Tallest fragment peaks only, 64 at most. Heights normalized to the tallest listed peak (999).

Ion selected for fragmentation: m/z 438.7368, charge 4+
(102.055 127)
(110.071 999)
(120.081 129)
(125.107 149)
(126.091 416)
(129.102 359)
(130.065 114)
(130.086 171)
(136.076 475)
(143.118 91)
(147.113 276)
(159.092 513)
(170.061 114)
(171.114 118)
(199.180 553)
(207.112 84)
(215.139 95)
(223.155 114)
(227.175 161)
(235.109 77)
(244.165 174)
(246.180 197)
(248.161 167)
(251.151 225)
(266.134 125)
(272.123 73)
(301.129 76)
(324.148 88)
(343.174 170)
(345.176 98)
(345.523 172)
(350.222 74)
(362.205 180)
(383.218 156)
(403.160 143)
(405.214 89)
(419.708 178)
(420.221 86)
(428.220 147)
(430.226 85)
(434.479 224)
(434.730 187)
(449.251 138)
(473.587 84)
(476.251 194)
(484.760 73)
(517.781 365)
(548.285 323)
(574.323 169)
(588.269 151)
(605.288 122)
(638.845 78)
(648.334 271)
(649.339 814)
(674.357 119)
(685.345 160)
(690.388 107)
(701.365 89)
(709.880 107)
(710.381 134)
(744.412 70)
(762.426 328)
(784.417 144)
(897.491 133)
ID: [Acetyl]-KYAAELHLVHWNTK
Estimated probability: 99%
Mods: acetylation on the N-terminus; Formula: C82H122N22O21; Calculated mass: 1750.9155 Da; Intensity explained: 68%; Bond coverage: 13 of 13; Organism: Homo sapiens; Precursor neutral mass: 1750.918 Da
What each peak is:
(102.055 127) <immonium E>
(110.071 999) <immonium H>
(120.081 129) <unknown>
(125.107 149) <unknown>
(126.091 416) <unknown>
(129.102 359) <y1-H2O>
(130.065 114) <unknown>
(130.086 171) <y1-NH3>
(136.076 475) <immonium Y>
(143.118 91) <a1>
(147.113 276) <y1>
(159.092 513) <immonium W>
(170.061 114) <unknown>
(171.114 118) <b1>
(199.180 553) <unknown>
(207.112 84) <int YA-CO>
(215.139 95) <unknown>
(223.155 114) <int LH-CO>
(227.175 161) <unknown>
(235.109 77) <int YA>
(244.165 174) <unknown>
(246.180 197) <unknown>
(248.161 167) <y2>
(251.151 225) <int LH>
(266.134 125) <y4-NH3^2>
(272.123 73) <int AAE>
(301.129 76) <int WN>
(324.148 88) <int HW>
(343.174 170) <y5^2>
(345.176 98) <y3-NH3>
(345.523 172) <y8^3>
(350.222 74) <int HLV>
(362.205 180) <y3>
(383.218 156) <y9^3>
(403.160 143) <unknown>
(405.214 89) <b3>
(419.708 178) <b7-NH3^2>
(420.221 86) <unknown>
(428.220 147) <b7^2>
(430.226 85) <unknown>
(434.479 224) <p-NH3^4>
(434.730 187) <p-NH3^4 13C>
(449.251 138) <y7^2>
(473.587 84) <y12^3>
(476.251 194) <b4>
(484.760 73) <b8^2>
(517.781 365) <y8^2>
(548.285 323) <y4>
(574.323 169) <y9^2>
(588.269 151) <b5-NH3>
(605.288 122) <b5>
(638.845 78) <y10^2>
(648.334 271) <unknown>
(649.339 814) <unknown>
(674.357 119) <y11^2>
(685.345 160) <y5>
(690.388 107) <unknown>
(701.365 89) <y12-NH3^2>
(709.880 107) <y12^2>
(710.381 134) <y12^2 13C>
(744.412 70) <unknown>
(762.426 328) <unknown>
(784.417 144) <y6>
(897.491 133) <y7>

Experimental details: Sample source (organism): Homo sapiens. Proteins were digested with trypsin. The method of fragmentation was HCD.